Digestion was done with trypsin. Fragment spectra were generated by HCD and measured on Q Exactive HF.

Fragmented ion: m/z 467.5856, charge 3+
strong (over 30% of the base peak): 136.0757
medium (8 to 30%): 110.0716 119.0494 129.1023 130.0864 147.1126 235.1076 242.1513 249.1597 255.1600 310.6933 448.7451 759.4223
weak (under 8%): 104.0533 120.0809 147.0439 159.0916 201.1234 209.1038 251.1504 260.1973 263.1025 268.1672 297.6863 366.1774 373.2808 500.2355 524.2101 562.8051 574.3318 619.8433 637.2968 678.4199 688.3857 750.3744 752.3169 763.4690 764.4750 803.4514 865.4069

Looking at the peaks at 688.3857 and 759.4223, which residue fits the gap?
A difference of 71.0366 is observed; it matches alanine (A), residue mass 71.0371.

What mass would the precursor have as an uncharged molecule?
With 1.00728 as the proton mass, (m/z − 1.00728) × 3 = 1399.735 Da.

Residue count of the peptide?
12 residues long.

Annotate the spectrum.
147.1126 y1, 260.1973 y2, 373.2808 y3, 688.3857 y6, 759.4223 y7, 448.7451 y8++, 562.8051 y10++, 129.1023 y1-H2O, 130.0864 y1-NH3, 249.1597 a2, 209.1038 internal-HA, 251.1504 internal-IH, 366.1774 internal-DIH, 110.0716 H immonium, 136.0757 Y immonium

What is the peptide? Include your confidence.
YIDIHAAEDLIK (0.99)

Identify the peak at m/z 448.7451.
The peak at m/z 448.7451 comes from y8++, that is, the last 8 residues (HAAEDLIK), charge 2+.

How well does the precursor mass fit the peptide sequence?
The mass error is +0.2 ppm, as the calculated m/z is 467.5855.

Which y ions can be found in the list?
y1, y2, y3, y6, y7, y8 and y10.